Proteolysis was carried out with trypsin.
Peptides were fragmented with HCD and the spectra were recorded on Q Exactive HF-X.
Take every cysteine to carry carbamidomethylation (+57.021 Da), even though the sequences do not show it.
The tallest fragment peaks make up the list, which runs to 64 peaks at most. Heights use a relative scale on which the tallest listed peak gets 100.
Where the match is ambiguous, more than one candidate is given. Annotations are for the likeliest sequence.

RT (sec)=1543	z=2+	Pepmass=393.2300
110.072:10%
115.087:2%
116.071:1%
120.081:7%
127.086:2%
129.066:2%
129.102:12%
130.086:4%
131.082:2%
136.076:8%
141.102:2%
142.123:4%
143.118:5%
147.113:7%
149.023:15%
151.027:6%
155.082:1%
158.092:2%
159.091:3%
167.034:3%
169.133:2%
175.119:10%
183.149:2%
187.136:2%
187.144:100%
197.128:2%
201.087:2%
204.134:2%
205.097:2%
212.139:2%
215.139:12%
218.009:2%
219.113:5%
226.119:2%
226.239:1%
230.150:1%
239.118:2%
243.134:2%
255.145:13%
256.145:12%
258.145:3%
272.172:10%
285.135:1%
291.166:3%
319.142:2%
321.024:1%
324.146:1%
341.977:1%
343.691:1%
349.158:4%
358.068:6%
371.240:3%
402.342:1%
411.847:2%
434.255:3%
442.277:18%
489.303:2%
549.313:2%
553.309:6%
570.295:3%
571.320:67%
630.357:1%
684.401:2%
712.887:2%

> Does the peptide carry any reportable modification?
Negative.

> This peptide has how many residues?
7 residues.

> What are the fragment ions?
y1 +R (175.119), y2 +P (272.172), y3 +V (371.240), y4 +A (442.277), y5 +E (571.320), y6 +I (684.401), b2 +TI (215.139), y1-NH3 (158.092), y2-NH3 (255.145), y5-H2O (553.309), b2-H2O (197.128), a2 (187.144), internal-EA (201.087), internal-IE (243.134)

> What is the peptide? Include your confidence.
TIEAVPR (confidence 0.99)

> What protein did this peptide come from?
Translocase of outer mitochondrial membrane complex, subunit TOM37/Metaxin 1 (A0A0F7SVI3), residues 344 to 350.

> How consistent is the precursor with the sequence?
We calculate m/z 393.2294, so the error is +1.5 ppm.

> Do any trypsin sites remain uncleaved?
Count: 0.

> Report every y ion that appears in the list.
y1, y2, y3, y4, y5 and y6.